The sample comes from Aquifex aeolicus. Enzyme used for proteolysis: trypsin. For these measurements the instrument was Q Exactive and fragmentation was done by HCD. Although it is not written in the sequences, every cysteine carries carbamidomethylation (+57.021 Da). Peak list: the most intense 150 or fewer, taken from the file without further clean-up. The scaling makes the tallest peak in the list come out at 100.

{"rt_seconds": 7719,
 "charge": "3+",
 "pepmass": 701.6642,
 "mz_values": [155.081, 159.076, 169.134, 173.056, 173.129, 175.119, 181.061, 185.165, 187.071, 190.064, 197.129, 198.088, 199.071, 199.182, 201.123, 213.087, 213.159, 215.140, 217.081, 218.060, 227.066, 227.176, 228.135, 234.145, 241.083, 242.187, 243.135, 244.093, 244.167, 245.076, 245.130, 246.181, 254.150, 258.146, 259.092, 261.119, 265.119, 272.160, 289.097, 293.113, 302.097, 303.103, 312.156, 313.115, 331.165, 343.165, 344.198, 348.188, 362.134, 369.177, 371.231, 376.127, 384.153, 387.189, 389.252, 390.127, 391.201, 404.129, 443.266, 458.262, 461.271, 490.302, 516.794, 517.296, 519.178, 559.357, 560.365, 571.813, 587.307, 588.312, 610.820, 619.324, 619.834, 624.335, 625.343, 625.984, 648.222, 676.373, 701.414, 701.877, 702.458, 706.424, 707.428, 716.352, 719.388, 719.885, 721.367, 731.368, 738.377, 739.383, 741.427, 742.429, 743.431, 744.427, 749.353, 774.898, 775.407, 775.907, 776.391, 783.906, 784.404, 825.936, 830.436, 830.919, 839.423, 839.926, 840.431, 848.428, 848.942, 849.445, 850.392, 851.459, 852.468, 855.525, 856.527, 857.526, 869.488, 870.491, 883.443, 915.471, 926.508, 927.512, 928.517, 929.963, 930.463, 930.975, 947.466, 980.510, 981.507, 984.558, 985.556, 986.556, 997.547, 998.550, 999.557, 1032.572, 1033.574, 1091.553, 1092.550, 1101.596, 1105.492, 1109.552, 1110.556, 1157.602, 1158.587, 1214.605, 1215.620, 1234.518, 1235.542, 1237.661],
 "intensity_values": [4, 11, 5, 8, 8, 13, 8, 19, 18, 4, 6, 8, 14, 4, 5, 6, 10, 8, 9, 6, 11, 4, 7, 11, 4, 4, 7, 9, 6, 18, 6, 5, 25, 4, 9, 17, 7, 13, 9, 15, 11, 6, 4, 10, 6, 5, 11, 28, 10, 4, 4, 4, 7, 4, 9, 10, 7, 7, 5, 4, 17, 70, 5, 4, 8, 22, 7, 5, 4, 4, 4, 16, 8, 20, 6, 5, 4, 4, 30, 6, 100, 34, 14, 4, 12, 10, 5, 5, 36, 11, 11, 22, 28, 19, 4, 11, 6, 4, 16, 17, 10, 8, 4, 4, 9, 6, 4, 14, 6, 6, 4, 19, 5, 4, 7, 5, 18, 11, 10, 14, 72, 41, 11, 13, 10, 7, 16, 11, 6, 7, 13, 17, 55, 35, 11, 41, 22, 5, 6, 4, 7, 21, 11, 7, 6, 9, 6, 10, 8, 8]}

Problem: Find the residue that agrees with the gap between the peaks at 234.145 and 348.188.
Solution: The residue matching the gap of 114.043 is asparagine (N), residue mass 114.043.

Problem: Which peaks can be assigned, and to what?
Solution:
- a2, 217.081
- b2-H2O, 227.066
- y2, 234.145
- b2, 245.076
- y3-NH3, 331.165
- y3, 348.188
- internal KEE-H2O, 369.177
- internal LKE, 371.231
- internal KEE, 387.189
- b3-H2O, 390.127
- internal INY, 391.201
- y4-H2O, 443.266
- internal ESLK, 458.262
- y4, 461.271
- b4-H2O, 519.178
- y10-NH3 2+, 610.820
- y10 2+, 619.324
- y5, 624.335
- y5 isotope, 625.343
- b5-H2O, 648.222
- y12 2+, 719.388
- y12 2+ isotope, 719.885
- y6, 738.377
- y6 isotope, 739.383
- y13-H2O 2+, 774.898
- y13 2+, 783.906
- y13 2+ isotope, 784.404
- y14-H2O 2+, 839.423
- y14-H2O 2+ isotope, 839.926
- y14-H2O 2+ 2nd isotope, 840.431
- y14 2+, 848.428
- y7, 851.459
- y7 isotope, 852.468
- y15 2+, 929.963
- y15 2+ isotope, 930.463
- y8, 980.510
- y8 isotope, 981.507
- y9-H2O, 1091.553
- y9-H2O isotope, 1092.550
- y9, 1109.552
- y9 isotope, 1110.556
- b10-H2O, 1234.518
- y10, 1237.661

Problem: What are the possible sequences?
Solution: EDYEESLKEEINYINSK (prob. 0.99)

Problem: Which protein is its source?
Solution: Probable DNA double-strand break repair Rad50 ATPase (rad50, O67124), residues 635 to 651.

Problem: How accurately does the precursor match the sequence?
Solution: Against the calculated m/z of 701.6637, the error is +0.8 ppm.